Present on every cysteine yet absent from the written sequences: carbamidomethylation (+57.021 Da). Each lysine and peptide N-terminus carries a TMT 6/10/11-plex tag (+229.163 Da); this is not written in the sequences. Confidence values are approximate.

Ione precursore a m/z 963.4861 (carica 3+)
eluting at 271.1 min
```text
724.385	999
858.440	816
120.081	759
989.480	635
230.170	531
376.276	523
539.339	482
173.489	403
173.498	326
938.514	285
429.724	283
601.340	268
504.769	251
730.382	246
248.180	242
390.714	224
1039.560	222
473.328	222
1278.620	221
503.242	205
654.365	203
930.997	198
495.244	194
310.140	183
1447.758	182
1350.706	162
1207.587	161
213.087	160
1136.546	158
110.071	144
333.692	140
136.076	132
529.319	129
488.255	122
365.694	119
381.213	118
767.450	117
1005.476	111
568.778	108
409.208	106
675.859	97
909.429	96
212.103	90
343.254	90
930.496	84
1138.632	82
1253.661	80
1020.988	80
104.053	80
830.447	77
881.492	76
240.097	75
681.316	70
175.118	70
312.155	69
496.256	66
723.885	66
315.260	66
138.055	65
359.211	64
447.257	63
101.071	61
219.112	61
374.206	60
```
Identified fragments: 376.28 (y1 +K) | 539.34 (y2 +Y) | 654.37 (y3 +D) | 767.45 (y4 +L) | 881.49 (y5 +N) | 938.51 (y6 +G) | 1039.56 (y7 +T) | 1138.63 (y8 +V) | 1253.66 (y9 +D) | 1350.71 (y10 +P) | 675.86 (y10++) | 359.21 (b1 +E) | 488.26 (b2 +E) | 601.34 (b3 +I) | 730.38 (b4 +E) | 858.44 (b5 +Q) | 989.48 (b6 +M) | 1136.55 (b7 +F) | 1207.59 (b8 +A) | 1278.62 (b9 +A) | 830.45 (a5) | 213.09 (internal-PD) | 219.11 (internal-FA) | 312.16 (internal-PDV) | 101.07 (imm(Q)) | 104.05 (imm(M)) | 120.08 (imm(F)) | 136.08 (imm(Y)) | 230.17 (tag ion)
Shortlist:
1) EEIEQMFAAFP[Oxidation]PDVTGNLDYK (prob. 65%)
2) EEIEQM[Oxidation]FAAFPPDVTGNLDYK (prob. 35%)
Same sequence; the site is what is uncertain.
Neutral mass: 2887.436 Da

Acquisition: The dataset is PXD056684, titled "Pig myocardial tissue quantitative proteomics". Species: Sus scrofa domesticus. The sample: strain: Large White; material: myocardial tissue. The proteins were cleaved with trypsin. The spectra come from Orbitrap Fusion, and fragmentation was by HCD.